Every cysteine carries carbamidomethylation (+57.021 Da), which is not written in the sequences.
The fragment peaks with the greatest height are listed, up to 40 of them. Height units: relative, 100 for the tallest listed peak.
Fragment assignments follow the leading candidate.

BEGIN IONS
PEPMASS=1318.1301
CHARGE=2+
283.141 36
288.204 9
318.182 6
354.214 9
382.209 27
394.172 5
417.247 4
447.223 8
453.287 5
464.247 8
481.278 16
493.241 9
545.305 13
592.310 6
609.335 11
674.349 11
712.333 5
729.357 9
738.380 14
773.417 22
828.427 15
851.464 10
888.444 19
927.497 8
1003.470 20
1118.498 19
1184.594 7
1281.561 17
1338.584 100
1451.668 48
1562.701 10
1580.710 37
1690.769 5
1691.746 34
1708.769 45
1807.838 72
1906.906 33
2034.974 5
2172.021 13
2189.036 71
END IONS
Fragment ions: 288.204 -> y2 | 417.247 -> y3 | 545.305 -> y4 | 674.349 -> y5 | 773.417 -> y6 | 888.444 -> y7 | 1003.470 -> y8 | 1118.498 -> y9 | 1281.561 -> y10 | 1338.584 -> y11 | 1451.668 -> y12 | 1580.710 -> y13 | 1708.769 -> y14 | 1807.838 -> y15 | 1906.906 -> y16 | 2034.974 -> y17 | 2189.036 -> y19 | 318.182 -> b3 | 447.223 -> b4 | 729.357 -> b7 | 828.427 -> b8 | 927.497 -> b9 | 1184.594 -> b11 | 1562.701 -> y13-H2O | 1690.769 -> y14-H2O | 1691.746 -> y14-NH3 | 2172.021 -> y19-NH3 | 712.333 -> b7-NH3 | 283.141 -> internal PGQ | 382.209 -> internal PGQV | 481.278 -> internal PGQVV | 609.335 -> internal PGQVVQ
Assignment: LGFEPGQVVQEIGYDDDVEQELR (99%)
Mods: none | Formula: C115H175N29O42 | Bonds covered: 18 of 22 | From protein: DUF3052 domain-containing protein (SRIMR7_28270, A0ABY3Z6W5)

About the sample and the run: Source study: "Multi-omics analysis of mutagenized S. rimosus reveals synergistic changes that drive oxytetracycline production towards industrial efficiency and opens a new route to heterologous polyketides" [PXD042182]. Sample origin: Streptomyces rimosus subsp. rimosus. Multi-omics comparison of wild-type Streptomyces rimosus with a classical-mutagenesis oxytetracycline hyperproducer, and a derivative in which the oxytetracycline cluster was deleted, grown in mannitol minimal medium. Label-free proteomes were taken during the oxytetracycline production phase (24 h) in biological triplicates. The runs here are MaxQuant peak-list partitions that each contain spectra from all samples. Conditions of this sample: material: cells. The protein sample was treated with trypsin for digestion. The instrument in this experiment was Q Exactive HF. Note that fragments of known charge are reported as if singly charged.